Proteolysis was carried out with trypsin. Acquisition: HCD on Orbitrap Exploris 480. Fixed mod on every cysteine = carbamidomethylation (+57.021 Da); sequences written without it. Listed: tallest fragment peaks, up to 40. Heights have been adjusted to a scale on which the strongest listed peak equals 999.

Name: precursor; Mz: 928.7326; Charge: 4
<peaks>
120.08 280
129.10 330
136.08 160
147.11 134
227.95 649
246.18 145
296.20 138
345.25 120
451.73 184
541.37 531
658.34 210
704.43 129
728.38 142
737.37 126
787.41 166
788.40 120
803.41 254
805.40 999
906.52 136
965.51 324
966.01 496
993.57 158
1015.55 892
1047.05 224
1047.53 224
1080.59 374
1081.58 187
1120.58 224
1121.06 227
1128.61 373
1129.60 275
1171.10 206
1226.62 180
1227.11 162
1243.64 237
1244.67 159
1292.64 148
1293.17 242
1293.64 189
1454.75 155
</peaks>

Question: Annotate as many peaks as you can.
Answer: y1 147.11, y2 246.18, y3 345.25, y5 541.37, y6 704.43, y8 906.52, y9 993.57, y10 1080.59, y17++ 965.51, y18++ 1047.05, y19++ 1120.58, y20++ 1171.10, y22++ 1292.64, b6 658.34, b7 805.40, b8++ 451.73, b9 1015.55, b11 1243.64, y1-H2O 129.10, b7-H2O 787.41, b11-NH3 1226.62, b13-H2O 1454.75, b13-NH3++ 728.38, b19-H2O++ 1121.06, int(PVV) 296.20, imm(F) 120.08, imm(Y) 136.08, y17++ 13C 966.01

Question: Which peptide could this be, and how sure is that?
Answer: KLGTEEFPLIDQTFYPNHKEMLSSTTYPVVVK
ID confidence: secure, 99%

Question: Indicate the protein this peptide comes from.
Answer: Synapsin-1 (Syn1, O88935, Mus musculus), residues 238 to 269; the same sequence is also encoded elsewhere (other genes: 2).

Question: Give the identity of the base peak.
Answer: For m/z 805.40, the assignment is b7: the first 7 residues (KLGTEEF), charge 1+.

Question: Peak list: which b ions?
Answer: b6, b7, b8, b9 and b11.